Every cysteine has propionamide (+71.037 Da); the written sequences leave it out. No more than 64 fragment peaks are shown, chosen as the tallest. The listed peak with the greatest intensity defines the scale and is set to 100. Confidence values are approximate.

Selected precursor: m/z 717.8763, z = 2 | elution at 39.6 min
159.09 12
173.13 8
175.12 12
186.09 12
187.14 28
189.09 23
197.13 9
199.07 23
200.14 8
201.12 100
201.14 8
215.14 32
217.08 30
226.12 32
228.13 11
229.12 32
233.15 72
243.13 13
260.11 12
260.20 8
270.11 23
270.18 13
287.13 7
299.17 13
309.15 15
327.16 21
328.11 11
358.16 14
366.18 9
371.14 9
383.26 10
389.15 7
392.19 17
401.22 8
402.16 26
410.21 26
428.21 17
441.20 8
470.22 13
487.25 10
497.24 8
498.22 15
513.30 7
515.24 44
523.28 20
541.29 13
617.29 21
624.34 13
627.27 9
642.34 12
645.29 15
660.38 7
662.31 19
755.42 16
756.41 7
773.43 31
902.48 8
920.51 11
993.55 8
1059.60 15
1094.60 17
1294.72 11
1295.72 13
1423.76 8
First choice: DTANLFPQTTLTL [fairly confident, 90%]
Elemental formula: C64H103N15O22 | Monoisotopic mass: 1433.7402 Da | Error: -1.5 ppm | Share of listed intensity explained: 45% | Cleavages seen: 5 of 12 | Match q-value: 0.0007 | Termini: one end was not made by the enzyme | Residues the ladder does not order: D1-T2, A3-N4, P7-L11, T12-L13
Peak labels: y2 at 233.15 | y7 at 773.43 | y8 at 920.51 | b2 at 217.08 | b4 at 402.16 | b5 at 515.24 | b6 at 662.31 | y2-H2O at 215.14 | y7-H2O at 755.42 | y7-NH3 at 756.41 | y8-H2O at 902.48 | b2-H2O at 199.07 | b3-H2O at 270.11 | b5-H2O at 497.24 | b5-NH3 at 498.22 | b6-NH3 at 645.29 | a2 at 189.09 | a5 at 487.25 | internal-TAN at 287.13 | internal-ANL at 299.17 | internal-PQT-H2O at 309.15 | internal-PQT at 327.16 | internal-PQTT at 428.21 | internal-PQTTL at 541.29

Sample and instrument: Protease used: trypsin. The measurements used Orbitrap Exploris 240 as the mass spectrometer and HCD for fragmentation.